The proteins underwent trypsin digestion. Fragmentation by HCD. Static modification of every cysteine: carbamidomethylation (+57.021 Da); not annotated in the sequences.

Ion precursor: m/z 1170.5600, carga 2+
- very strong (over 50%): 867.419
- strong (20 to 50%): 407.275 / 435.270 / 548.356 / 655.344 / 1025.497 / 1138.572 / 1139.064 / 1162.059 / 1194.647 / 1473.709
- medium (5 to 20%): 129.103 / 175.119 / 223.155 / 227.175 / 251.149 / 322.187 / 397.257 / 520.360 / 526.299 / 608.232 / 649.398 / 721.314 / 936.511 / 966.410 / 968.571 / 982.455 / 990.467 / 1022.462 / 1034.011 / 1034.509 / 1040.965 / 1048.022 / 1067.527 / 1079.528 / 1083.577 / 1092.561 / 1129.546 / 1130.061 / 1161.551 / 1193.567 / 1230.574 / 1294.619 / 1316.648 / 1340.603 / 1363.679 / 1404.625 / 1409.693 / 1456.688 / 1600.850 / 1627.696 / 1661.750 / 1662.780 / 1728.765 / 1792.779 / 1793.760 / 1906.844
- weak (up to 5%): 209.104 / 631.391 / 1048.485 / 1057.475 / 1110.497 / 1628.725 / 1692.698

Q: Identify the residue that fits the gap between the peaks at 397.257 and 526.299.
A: The peaks are 129.042 apart, matching glutamate (E) with residue mass 129.043.

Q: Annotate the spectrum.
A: 397.257 [y(3)], 526.299 [y(4)], 655.344 [y(5)], 867.419 [y(7)], 982.455 [y(8)], 1110.497 [y(9)], 1404.625 [y(11)], 1792.779 [y(15)], 1057.475 [y(18)^2+], 227.175 [b(2)], 435.270 [b(4)], 548.356 [b(5)], 649.398 [b(6)], 936.511 [b(9)], 1083.577 [b(10)], 1473.709 [b(13)], 1040.965 [b(18)^2+], 129.103 [y(1)-H2O], 1340.603 [y(11)-CH4SO], 1728.765 [y(15)-CH4SO], 1048.485 [y(18)-H2O^2+], 631.391 [b(6)-H2O], 1456.688 [b(13)-NH3], 407.275 [a(4)], 520.360 [a(5)], 1161.551 [prec-H2O^2+], 1162.059 [prec-NH3^2+], 209.104 [internal-AH], 223.155 [internal-HL-CO], 251.149 [internal-HL], 322.187 [internal-LAH], 608.232 [internal-PDEEH], 721.314 [internal-PDEEHL]

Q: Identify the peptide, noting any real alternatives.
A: ILAHLTGTEFM[+15.9949]QDPDEEHLK (very high, 99%)

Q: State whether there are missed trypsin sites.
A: No missed sites.

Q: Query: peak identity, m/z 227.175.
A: What appears at m/z 227.175 is b(2), namely the first 2 residues (IL), charge 1+.

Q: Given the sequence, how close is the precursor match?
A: The m/z calculates to 1170.5625, so the error is -2.1 ppm.

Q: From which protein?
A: PDZ and LIM domain protein 7 (PDLIM7, Q9NR12), residues 169 to 188.